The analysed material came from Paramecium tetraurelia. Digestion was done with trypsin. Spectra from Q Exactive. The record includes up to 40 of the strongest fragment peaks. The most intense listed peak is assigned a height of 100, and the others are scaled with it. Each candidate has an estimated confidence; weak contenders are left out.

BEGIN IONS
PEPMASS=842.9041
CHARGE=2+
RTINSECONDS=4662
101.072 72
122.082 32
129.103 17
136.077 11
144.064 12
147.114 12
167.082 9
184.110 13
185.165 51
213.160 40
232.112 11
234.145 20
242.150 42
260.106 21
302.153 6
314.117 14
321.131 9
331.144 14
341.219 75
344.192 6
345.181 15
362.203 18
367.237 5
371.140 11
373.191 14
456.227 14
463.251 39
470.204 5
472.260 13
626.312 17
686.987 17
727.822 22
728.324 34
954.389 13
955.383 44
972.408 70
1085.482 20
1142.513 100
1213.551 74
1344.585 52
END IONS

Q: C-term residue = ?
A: Lysine, K.

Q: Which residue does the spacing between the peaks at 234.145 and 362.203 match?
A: A gap of 128.058 fits glutamine (Q), residue mass 128.059.

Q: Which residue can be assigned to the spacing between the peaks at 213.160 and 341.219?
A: Gap: 128.059 | Match: glutamine (Q) | Residue mass: 128.059

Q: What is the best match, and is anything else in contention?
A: VLQMAGIQDCYTQSK [99%]

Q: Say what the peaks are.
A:
  101.072 imm(Q)
  129.103 y1-H2O
  136.077 imm(Y)
  147.114 y1
  185.165 a2
  213.160 b2
  232.112 internal QM-CO
  234.145 y2
  242.150 internal LQ
  260.106 internal QM
  331.144 internal QMA
  341.219 b3
  344.192 y3-H2O
  345.181 y3-NH3
  362.203 y3
  373.191 internal LQM
  463.251 y4
  472.260 b4
  626.312 y5
  727.822 y13-H2O^2
  728.324 y13-H2O^2 13C
  954.389 y8-H2O
  955.383 y8-NH3
  972.408 y8
  1085.482 y9
  1142.513 y10
  1213.551 y11
  1344.585 y12

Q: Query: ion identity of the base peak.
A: m/z 1142.513, ion y10, the last 10 residues (GIQDCYTQSK), charge 1+.